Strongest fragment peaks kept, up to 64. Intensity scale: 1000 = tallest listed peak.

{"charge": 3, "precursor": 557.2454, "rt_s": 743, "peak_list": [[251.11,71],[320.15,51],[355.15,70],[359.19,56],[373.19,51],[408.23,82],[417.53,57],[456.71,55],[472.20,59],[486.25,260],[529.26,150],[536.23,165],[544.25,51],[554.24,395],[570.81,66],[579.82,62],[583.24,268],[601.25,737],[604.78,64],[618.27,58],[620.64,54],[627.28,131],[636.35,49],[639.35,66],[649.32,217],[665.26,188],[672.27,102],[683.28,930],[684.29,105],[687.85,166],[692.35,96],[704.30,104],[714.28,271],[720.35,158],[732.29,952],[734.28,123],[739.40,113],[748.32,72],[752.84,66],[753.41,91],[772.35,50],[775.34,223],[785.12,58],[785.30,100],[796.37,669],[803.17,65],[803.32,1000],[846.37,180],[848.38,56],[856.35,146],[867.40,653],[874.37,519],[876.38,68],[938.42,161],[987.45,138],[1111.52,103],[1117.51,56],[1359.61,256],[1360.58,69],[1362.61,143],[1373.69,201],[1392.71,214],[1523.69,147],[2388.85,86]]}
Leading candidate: EAREDMAALEKDYE
Probability: 0.99
Other possibilities: none
Error: -9.4 ppm
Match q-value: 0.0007
Neutral mass: 1668.714 Da
Order not fixed by the main ion series: E1-D5, K11-D12, Y13-E14
Fragment annotation: 486.25 int(LEKD), 536.23 y4-H2O, 554.24 y4, 583.24 b5-H2O, 601.25 b5, 665.26 y5-H2O, 683.28 y5, 714.28 b6-H2O, 732.29 b6, 752.84 b13-H2O^2, 775.34 a7, 785.30 b7-H2O, 796.37 y6, 803.32 b7, 846.37 a8, 856.35 b8-H2O, 867.40 y7, 874.37 b8, 938.42 y8, 987.45 b9, 1359.61 b12

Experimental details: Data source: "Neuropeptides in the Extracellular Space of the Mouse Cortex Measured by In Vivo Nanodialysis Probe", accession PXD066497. The sample analysed here came from Mus musculus. Dialysate: collected in capillaries, C18 ZipTip cleanup. Tissue: three-step extraction (water, acidified acetone, 0.25% formic acid). nanoElute C18 column (75 µm x 150 mm), 0.1% formic acid/acetonitrile gradient, timsTOF Pro, DDA-PASEF or PRM-PASEF. Peptides analyzed as is, no protease digest. Which instrument? timsTOF Pro.